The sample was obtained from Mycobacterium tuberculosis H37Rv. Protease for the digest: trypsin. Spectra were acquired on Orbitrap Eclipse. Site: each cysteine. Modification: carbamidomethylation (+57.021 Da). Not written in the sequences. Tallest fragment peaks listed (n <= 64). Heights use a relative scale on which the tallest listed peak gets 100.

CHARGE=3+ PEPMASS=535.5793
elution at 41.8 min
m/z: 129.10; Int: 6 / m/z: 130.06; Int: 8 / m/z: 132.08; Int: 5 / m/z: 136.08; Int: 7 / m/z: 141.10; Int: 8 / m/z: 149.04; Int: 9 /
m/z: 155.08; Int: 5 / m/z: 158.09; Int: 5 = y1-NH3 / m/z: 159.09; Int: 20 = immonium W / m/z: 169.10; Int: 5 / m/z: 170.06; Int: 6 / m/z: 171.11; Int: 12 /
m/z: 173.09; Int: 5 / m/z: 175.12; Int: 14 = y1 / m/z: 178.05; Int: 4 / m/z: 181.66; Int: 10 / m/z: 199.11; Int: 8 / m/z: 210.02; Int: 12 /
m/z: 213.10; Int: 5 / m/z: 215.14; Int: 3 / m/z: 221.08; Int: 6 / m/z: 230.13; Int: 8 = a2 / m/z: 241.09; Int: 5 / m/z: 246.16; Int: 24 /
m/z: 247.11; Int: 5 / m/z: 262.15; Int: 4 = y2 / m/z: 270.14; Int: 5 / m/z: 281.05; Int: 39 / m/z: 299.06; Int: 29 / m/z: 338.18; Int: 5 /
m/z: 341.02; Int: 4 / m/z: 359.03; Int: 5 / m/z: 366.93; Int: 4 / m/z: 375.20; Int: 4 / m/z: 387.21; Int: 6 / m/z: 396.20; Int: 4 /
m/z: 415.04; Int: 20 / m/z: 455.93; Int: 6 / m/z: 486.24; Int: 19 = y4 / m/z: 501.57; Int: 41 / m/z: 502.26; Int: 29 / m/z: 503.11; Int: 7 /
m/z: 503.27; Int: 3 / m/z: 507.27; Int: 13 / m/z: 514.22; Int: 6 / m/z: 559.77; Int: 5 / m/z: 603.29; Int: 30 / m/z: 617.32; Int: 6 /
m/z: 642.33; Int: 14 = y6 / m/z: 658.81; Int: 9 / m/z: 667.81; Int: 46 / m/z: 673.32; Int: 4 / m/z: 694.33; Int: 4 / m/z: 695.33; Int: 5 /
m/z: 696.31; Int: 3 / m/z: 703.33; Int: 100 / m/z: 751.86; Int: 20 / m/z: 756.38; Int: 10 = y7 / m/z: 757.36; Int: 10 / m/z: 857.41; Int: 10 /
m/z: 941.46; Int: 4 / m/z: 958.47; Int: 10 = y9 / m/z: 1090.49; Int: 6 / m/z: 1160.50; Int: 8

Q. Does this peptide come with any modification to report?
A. No reportable modification.

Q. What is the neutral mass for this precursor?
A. In daltons, 1603.716, from (m/z − 1.00728) × 3.

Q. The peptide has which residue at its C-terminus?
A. R, arginine.

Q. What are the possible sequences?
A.
  WAGNSMTTNGVSHSR	99%

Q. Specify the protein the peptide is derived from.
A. Conserved protein (Rv2314c, P71898), residues 38 to 52.